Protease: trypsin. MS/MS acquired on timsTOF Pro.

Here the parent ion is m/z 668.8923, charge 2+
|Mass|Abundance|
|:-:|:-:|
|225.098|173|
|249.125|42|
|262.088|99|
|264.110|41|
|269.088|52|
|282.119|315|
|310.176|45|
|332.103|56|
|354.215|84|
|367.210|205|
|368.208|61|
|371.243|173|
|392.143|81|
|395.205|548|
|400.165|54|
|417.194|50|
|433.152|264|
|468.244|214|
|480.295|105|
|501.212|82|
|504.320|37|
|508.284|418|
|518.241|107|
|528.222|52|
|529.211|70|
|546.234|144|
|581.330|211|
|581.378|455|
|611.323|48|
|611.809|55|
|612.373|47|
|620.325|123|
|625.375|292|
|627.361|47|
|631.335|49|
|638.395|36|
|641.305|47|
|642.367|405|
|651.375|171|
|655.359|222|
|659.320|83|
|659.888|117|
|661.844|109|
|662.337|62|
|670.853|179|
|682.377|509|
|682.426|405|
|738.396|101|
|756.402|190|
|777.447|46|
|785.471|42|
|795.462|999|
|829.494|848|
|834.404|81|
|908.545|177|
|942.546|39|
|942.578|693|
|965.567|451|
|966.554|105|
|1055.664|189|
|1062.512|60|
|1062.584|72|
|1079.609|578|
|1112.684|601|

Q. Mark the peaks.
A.
  225.098 b2
  249.125 FT internal
  264.110 b3-H2O
  282.119 b3
  354.215 y3-NH3
  367.210 a4
  371.243 y3
  395.205 b4
  480.295 a5
  508.284 b5
  581.378 y5
  625.375 y11²⁺
  627.361 a6
  655.359 b6
  659.888 precursor-H2O²⁺
  682.426 y6
  738.396 b7-H2O
  756.402 b7
  829.494 y7
  942.578 y8
  1055.664 y9
  1112.684 y10

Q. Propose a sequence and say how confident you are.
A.
#1 SHGIIFTPIPVR	confident

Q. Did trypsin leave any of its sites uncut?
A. None.

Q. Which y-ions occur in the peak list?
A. y3, y5, y6, y7, y8, y9, y10 and y11.